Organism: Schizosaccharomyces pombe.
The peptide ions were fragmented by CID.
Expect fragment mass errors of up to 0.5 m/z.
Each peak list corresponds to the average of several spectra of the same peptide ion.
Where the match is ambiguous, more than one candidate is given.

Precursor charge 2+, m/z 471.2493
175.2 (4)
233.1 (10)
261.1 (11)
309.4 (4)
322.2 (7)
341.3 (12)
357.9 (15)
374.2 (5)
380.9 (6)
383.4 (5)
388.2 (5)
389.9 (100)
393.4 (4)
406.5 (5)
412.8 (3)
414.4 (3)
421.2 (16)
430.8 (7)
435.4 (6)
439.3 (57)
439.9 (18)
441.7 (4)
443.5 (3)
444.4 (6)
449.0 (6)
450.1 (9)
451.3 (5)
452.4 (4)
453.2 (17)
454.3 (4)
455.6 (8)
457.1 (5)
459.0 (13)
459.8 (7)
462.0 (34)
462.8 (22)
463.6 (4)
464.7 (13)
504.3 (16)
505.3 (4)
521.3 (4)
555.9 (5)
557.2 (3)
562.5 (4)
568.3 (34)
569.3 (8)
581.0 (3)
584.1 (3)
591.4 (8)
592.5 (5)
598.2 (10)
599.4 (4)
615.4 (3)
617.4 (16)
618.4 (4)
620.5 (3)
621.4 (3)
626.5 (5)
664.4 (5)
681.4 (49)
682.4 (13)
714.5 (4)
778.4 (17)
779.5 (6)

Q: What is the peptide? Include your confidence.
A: YPIM(+15.99)VFR - confident, 99%

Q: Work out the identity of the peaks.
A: 175.2 is y1, 322.2 is y2, 421.2 is y3, 568.3 is y4, 681.4 is y5, 341.3 is y5(2+), 778.4 is y6, 389.9 is y6(2+), 261.1 is b2, 374.2 is b3, 521.3 is b4, 233.1 is a2, 462.0 is parent-18(2+), 569.3 is y4 M+1, 682.4 is y5 M+1, 779.5 is y6 M+1

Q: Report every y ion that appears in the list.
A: y1, y2, y3, y4, y5 and y6.